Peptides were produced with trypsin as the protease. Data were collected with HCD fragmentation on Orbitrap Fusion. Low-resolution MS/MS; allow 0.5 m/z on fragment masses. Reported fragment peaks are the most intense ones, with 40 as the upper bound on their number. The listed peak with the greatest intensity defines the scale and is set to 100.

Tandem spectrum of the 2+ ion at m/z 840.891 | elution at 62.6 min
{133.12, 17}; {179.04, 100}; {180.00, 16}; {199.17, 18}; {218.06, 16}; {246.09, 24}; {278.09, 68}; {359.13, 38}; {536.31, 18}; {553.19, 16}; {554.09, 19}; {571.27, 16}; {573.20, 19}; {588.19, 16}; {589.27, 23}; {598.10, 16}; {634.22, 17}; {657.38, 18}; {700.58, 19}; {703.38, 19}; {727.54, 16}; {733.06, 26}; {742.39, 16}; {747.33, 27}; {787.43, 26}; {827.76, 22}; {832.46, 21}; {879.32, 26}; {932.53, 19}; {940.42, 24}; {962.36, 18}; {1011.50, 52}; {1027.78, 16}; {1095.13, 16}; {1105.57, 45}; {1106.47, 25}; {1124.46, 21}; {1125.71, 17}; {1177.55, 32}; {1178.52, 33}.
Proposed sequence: NMITGAAQM(ox)DGAILVC(cam)
How sure: 99%
Modified residues: oxidation on M9 and carbamidomethylation on C16 | Chemical formula: C68H117N19O24S3 | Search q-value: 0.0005 | Stretches of unproven order: N1-M2, T4-A6, A7-Q8, D10-G11
Interpreted peaks:
{133.12, 17} <none>; {179.04, 100} <y1>; {180.00, 16} <none>; {199.17, 18} <none>; {218.06, 16} <a2>; {246.09, 24} <b2>; {278.09, 68} <y2>; {359.13, 38} <b3>; {536.31, 18} <none>; {553.19, 16} <none>; {554.09, 19} <none>; {571.27, 16} <b6-NH3>; {573.20, 19} <none>; {588.19, 16} <b6>; {589.27, 23} <none>; {598.10, 16} <none>; {634.22, 17} <none>; {657.38, 18} <none>; {700.58, 19} <none>; {703.38, 19} <none>; {727.54, 16} <none>; {733.06, 26} <none>; {742.39, 16} <none>; {747.33, 27} <y7>; {787.43, 26} <b8>; {827.76, 22} <none>; {832.46, 21} <none>; {879.32, 26} <none>; {932.53, 19} <none>; {940.42, 24} <none>; {962.36, 18} <none>; {1011.50, 52} <none>; {1027.78, 16} <none>; {1095.13, 16} <none>; {1105.57, 45} <none>; {1106.47, 25} <b11>; {1124.46, 21} <none>; {1125.71, 17} <none>; {1177.55, 32} <b12>; {1178.52, 33} <none>.